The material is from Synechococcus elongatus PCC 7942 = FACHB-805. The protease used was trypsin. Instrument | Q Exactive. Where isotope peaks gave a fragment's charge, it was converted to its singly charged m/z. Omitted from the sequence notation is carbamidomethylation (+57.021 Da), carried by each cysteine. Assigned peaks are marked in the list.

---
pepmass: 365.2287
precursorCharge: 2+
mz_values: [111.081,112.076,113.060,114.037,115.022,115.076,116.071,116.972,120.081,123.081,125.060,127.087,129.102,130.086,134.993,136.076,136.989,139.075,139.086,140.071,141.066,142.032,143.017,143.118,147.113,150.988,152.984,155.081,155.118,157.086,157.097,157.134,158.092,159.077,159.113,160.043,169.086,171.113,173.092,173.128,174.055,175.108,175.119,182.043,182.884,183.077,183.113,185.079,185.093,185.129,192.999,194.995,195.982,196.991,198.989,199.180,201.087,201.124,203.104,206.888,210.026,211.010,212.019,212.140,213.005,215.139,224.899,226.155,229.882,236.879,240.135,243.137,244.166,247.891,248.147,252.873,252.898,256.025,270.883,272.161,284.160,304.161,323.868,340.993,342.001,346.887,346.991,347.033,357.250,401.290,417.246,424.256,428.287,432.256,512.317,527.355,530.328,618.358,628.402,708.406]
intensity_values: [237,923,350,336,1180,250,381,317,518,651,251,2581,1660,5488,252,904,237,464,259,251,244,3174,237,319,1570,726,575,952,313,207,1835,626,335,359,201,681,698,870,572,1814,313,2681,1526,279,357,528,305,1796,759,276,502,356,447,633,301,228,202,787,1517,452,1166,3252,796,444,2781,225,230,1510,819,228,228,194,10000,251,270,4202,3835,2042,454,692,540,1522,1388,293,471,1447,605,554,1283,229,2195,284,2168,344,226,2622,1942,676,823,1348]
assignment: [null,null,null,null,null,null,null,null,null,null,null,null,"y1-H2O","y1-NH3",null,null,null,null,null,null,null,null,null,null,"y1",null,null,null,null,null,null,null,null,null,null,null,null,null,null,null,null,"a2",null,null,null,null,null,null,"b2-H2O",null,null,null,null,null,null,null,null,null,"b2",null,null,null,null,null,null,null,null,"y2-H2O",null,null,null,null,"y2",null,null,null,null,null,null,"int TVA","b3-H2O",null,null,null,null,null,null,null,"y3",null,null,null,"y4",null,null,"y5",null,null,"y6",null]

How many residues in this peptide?
Peptide length = 7 residues.

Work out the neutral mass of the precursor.
728.443 Da, the result of (m/z minus 1.00728) times 2.

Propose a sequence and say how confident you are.
TTVALPK
How sure: confident, 99%
Not ruled out: none in contention

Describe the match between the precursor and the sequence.
The deviation from the calculated m/z of 365.2289 is -0.5 ppm.